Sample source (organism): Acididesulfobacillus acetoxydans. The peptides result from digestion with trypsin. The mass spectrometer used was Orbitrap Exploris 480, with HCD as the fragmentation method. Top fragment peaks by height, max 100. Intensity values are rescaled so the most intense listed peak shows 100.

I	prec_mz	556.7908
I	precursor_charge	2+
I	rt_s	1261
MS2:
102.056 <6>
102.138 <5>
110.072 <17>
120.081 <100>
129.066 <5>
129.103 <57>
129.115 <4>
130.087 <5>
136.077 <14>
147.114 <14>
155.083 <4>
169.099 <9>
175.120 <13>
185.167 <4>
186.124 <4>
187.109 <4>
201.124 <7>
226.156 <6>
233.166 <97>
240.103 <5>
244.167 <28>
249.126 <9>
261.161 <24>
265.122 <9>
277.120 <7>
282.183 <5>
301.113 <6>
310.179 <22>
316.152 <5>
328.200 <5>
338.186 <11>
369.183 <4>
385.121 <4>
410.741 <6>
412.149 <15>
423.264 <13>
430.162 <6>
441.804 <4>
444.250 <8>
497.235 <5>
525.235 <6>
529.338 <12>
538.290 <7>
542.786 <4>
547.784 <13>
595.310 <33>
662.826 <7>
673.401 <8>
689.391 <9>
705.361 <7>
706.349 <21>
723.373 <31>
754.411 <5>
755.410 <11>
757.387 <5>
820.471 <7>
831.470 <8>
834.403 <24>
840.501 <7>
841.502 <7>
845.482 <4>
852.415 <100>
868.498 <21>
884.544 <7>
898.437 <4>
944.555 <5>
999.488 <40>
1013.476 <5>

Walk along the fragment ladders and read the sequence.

Taking the precursor at m/z 556.7908 with its charge of 2+, we get a neutral mass of 1111.567 Da.

y series, C-terminal end first, starting from the mass of water plus a proton (19.018):
y1 147.114: +128.096 = K
y2 310.179: +163.065 = Y
y3 423.264: +113.085 = L/I
y4 538.290: +115.026 = D
y5 595.310: +57.020 = G
y6 723.373: +128.063 = Q
y7 852.415: +129.042 = E
y8 999.488: +147.073 = F
What is left from the last y ion to MH+: 113.09 = L/I

The match is LFEQGDIYK (calculated mass 1111.555 Da). Note that the steps do not separate L from I.

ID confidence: 99%
Peak assignments:
| m/z | ion |
|---|---|
| 102.056 | immonium E |
| 120.081 | immonium F |
| 129.103 | y1-H2O |
| 130.087 | y1-NH3 |
| 136.077 | immonium Y |
| 147.114 | y1 |
| 233.166 | a2 |
| 249.126 | FE-CO internal |
| 261.161 | b2 |
| 277.120 | FE internal |
| 301.113 | QGD internal |
| 310.179 | y2 |
| 423.264 | y3 |
| 430.162 | EQGD internal |
| 538.290 | y4 |
| 547.784 | parent-H2O++ |
| 595.310 | y5 |
| 705.361 | y6-H2O |
| 706.349 | y6-NH3 |
| 723.373 | y6 |
| 834.403 | y7-H2O |
| 852.415 | y7 |
| 999.488 | y8 |